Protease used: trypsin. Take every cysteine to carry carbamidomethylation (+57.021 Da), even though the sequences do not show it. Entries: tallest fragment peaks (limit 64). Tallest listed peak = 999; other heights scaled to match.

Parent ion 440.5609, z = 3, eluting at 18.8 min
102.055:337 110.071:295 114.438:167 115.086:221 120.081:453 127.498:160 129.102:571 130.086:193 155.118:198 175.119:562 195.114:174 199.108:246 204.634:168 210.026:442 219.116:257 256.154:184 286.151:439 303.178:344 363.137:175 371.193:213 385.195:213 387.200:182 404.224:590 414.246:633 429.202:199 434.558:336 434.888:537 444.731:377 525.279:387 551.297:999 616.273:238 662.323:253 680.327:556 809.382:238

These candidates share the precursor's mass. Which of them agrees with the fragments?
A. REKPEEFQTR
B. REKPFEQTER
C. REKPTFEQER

Answer: A, REKPEEFQTR. b and y ions matched in the spectrum: 9 for A, 6 for B and 6 for C.

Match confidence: confident
Matched peaks: 102.055 is immonium E, 120.081 is immonium F, 175.119 is y1, 256.154 is b4^2+, 286.151 is b2, 385.195 is b6^2+, 387.200 is y3-NH3, 404.224 is y3, 414.246 is b3, 434.558 is precursor-H2O^3+, 434.888 is precursor-NH3^3+, 551.297 is y4, 662.323 is y5-H2O, 680.327 is y5, 809.382 is y6